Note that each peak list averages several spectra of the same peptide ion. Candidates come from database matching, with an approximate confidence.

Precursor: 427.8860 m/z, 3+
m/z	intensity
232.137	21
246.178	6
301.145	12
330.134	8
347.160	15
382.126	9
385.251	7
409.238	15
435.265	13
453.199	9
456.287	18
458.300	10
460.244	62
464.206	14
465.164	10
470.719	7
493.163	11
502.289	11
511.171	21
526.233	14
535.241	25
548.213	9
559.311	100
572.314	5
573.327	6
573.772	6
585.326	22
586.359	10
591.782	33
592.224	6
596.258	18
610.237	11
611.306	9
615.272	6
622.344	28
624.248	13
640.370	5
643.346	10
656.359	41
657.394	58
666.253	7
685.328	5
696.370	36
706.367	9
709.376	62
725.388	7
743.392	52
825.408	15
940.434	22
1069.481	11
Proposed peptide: VLEDEHVIDGR
Est. probability: 99%
Formula: C54H88N16O20
Monoisotopic mass: 1280.6361 Da
Backbone bonds with an ion: 9 of 10
Interpreted peaks:
mz,ion
232.137,y2
330.134,y3-NH3
347.160,y3
382.126,int DEH
460.244,y4
470.719,y8^2
511.171,int EDEH
526.233,y9-H2O^2
535.241,y9^2
559.311,y5
591.782,y10^2
696.370,y6
825.408,y7
940.434,y8
1069.481,y9

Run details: The sample was obtained from Zea mays. How were the ions fragmented? By CID.